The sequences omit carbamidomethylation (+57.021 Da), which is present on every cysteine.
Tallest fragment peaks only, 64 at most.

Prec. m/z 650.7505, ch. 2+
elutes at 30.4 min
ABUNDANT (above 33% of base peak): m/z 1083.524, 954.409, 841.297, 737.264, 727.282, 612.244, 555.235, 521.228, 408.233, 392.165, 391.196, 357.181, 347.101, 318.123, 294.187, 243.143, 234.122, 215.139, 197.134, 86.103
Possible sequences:
  GCELNDGYGCR, 0.99
Modifications: only the fixed ones | Elemental formula: C50H77N17O20S2 | Matched intensity: 28% | From protein: Beta-lactamase HcpA (hcpA, Q9ZMM1) | Protein positions: 91-101 | Observed mass: 1299.486 Da
Assignments:
mz,ion
318.12,y2-NH3
347.10,b3
392.17,y3
555.24,y4
727.28,y6
954.41,y8

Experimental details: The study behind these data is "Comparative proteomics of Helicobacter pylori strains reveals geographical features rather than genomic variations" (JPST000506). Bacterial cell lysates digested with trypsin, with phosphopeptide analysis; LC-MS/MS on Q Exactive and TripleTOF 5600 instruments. The peptides come from proteins digested with trypsin.